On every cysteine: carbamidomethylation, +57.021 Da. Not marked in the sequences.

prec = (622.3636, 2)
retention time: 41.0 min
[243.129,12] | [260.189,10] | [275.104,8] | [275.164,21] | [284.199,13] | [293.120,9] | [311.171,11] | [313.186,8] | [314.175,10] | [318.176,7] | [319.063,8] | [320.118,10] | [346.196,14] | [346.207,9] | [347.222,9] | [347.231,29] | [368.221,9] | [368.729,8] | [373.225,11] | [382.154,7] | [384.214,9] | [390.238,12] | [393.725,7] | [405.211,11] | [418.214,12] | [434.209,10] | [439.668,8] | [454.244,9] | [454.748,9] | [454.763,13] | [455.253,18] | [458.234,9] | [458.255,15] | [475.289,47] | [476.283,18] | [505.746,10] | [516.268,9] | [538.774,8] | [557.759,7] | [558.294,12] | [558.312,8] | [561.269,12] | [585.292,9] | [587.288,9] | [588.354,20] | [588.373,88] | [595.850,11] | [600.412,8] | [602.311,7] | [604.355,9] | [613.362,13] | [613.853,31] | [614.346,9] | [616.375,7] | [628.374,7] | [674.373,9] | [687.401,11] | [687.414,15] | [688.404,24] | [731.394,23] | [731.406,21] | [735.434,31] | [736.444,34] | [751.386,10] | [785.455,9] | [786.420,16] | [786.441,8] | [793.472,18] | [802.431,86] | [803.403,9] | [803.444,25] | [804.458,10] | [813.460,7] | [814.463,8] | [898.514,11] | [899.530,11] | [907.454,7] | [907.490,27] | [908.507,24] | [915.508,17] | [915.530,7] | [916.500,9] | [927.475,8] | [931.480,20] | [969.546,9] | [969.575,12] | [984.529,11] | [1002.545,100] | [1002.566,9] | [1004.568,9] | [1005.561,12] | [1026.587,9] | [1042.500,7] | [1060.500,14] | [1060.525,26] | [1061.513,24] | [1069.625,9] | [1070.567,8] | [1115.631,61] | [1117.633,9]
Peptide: KLSIDEVIAGAK
ID confidence: secure
Mods: none
Formula: C55H98N14O18
Precursor error: -4.6 ppm
Share of listed intensity explained: 29%
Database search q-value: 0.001
Protein match: Branched-chain-amino-acid aminotransferase (NEF87_001448, A0ABY6HNS4)
Species: Candidatus Lokiarchaeum
Precursor neutral mass: 1242.713 Da
Ion assignments:
ion	m/z
int. VIA	284.20
int. IAGA	313.19
y4	346.21
b7-18^2	384.21
y9^2	458.26
b9-18^2	476.28
y11^2	558.31
parent-18^2	613.36
parent-17^2	613.85
y7	687.40
b7	785.46
y8	802.43
b8	898.51
y9	915.51
b9	969.58
y10-18	984.53
y10	1002.55
b10	1026.59
y11	1115.63

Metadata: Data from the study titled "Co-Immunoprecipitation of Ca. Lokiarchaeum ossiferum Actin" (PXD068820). Species sampled: Candidatus Lokiarchaeum ossiferum. Conditions of this sample: material: formaldehyde-crosslinked cell lysate; treatment: anti-Lokiactin antibody pull-down; extract: immunoprecipitation, on-bead digest. The peptides result from digestion with trypsin. The instrument used was timsTOF HT.